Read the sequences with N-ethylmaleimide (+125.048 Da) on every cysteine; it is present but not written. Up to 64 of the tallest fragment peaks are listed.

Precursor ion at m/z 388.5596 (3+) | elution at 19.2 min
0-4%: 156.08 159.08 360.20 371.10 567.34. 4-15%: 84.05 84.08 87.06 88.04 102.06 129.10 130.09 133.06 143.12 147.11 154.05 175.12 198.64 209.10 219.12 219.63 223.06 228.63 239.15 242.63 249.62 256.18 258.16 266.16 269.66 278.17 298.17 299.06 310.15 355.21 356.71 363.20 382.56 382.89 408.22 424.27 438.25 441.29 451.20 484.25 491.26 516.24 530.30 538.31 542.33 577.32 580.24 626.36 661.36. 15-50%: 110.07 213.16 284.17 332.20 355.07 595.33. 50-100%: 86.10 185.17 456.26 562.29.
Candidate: VRPANGITAHK (99%)
PTMs: none
Elemental formula: C50H86N18O14
Theoretical neutral mass: 1162.6571 Da
Precursor error: -0.1 ppm
Matched intensity: 52%
Cleavages seen: 8 of 10
Observed mass: 1162.657 Da
Labelled peaks:
K-NH3 immonium	84.08
L/I immonium	86.10
N immonium	87.06
H immonium	110.07
y(1)-H2O	129.10
y(1)-NH3	130.09
y(1)	147.11
int(AH)	209.10
y(4)-H2O 2+	219.63
y(4) 2+	228.63
b(2)-NH3	239.15
b(2)	256.18
y(2)-H2O	266.16
b(5) 2+	269.66
y(2)	284.17
b(6) 2+	298.17
int(TAH)	310.15
y(3)	355.21
prec-H2O 3+	382.56
prec-NH3 3+	382.89
b(4)	424.27
y(4)-H2O	438.25
y(4)	456.26
b(5)	538.31
a(6)	567.34
b(6)-H2O	577.32
b(6)	595.33
y(6)	626.36
Probably co-isolated: LVAQTSR/2 at m/z 387.73, with y(1) 175.12, b(2) 213.16, y(3) 363.20, y(4) 491.26, y(5) 562.29, y(6) 661.36

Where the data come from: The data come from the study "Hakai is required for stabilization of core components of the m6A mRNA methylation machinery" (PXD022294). Sample species: Drosophila melanogaster. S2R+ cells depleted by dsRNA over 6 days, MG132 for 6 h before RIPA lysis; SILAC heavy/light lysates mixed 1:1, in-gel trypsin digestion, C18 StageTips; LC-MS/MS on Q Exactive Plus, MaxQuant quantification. Sample conditions: strain: S2R+; material: cells; genotype: control knockdown (lacZ dsRNA). Digestion of the proteins employed trypsin. MS instrument: Q Exactive Plus | fragmentation: HCD.